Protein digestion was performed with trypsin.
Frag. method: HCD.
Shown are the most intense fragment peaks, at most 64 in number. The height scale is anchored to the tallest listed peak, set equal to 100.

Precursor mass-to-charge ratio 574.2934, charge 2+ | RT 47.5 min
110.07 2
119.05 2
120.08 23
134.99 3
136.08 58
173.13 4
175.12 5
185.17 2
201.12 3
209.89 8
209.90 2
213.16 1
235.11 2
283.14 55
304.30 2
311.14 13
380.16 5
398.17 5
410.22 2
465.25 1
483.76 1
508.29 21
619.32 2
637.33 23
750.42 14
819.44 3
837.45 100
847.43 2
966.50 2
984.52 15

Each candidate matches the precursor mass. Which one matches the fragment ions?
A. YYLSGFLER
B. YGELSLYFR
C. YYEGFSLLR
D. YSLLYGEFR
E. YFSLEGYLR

Option E.

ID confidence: 99%
Explained peaks: 175.12 (y1), 508.29 (y4), 637.33 (y5), 750.42 (y6), 837.45 (y7), 984.52 (y8), 311.14 (b2), 398.17 (b3), 619.32 (y5-H2O), 819.44 (y7-H2O), 410.22 (y7-H2O++), 966.50 (y8-H2O), 483.76 (y8-H2O++), 380.16 (b3-H2O), 283.14 (a2), 173.13 (internal SL-CO), 201.12 (internal SL), 235.11 (internal FS), 120.08 (Imm-F), 136.08 (Imm-Y)